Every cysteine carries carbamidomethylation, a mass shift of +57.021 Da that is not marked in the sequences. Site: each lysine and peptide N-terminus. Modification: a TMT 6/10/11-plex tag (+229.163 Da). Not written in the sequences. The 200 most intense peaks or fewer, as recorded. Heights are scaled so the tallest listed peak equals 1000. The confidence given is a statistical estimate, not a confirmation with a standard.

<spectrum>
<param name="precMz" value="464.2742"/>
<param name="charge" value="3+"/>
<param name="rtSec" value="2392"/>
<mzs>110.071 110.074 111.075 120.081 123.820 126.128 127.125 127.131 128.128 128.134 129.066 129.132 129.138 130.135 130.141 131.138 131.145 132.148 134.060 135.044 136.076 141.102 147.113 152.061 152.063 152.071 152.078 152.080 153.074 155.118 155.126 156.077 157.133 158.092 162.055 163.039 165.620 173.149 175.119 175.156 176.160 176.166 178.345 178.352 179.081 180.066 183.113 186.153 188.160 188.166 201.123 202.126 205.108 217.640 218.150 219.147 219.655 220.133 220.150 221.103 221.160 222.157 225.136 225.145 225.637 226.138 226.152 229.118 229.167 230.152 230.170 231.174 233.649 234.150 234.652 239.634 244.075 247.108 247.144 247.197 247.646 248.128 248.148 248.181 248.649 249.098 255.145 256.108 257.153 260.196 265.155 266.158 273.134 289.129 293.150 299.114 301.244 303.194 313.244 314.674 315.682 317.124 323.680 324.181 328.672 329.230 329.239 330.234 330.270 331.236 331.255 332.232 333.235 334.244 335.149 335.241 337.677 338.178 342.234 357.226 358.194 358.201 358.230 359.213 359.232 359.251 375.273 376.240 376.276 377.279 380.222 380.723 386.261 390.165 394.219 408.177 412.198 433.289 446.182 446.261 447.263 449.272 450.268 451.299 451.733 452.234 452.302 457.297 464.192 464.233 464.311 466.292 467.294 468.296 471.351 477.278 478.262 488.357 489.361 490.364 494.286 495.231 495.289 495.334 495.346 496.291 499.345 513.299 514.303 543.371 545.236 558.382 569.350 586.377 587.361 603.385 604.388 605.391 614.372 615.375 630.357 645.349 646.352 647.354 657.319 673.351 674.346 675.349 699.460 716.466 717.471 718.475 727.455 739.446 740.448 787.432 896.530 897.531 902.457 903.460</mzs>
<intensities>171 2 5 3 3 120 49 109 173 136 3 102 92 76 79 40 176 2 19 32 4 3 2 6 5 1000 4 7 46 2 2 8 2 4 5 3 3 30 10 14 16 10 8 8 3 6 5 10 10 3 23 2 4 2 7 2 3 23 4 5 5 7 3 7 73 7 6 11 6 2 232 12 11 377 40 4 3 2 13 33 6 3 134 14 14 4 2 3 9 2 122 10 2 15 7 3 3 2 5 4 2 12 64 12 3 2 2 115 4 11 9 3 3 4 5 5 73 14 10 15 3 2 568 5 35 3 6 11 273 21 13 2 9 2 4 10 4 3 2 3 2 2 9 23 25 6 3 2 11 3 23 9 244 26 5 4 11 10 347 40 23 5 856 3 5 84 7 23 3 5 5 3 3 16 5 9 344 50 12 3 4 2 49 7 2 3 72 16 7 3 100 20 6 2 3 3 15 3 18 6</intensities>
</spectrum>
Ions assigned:
mz,ion
376.28,y1
489.36,y2
604.39,y3
717.47,y4
674.35,b4
902.46,b6
359.25,y1-NH3
471.35,y2-H2O
586.38,y3-H2O
587.36,y3-NH3
699.46,y4-H2O
230.17,intact tag
126.13,reporter
127.13,reporter
127.13,reporter
128.13,reporter
128.13,reporter
129.13,reporter
129.14,reporter
130.14,reporter
130.14,reporter
131.14,reporter
131.15,reporter
132.15,reporter+i
231.17,intact tag+i
377.28,y1+i
490.36,y2+i
605.39,y3+i
675.35,b4+i
718.48,y4+i
903.46,b6+i
Putative IDs:
#1 PMESLDLK [low, 55%]
#2 ESEVLDLK [very low, 5%]
Another sequence also explains some of the peaks.
Measured neutral mass: 1389.801 Da

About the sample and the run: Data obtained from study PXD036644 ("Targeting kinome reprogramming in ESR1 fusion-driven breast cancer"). Organisms in this study: Homo sapiens and Mus musculus. Sample details: material: patient-derived xenograft tumor; clinical group: ER-positive breast cancer; fraction: 05. Digestion: trypsin. Fragmentation by HCD; spectra measured on LTQ Orbitrap.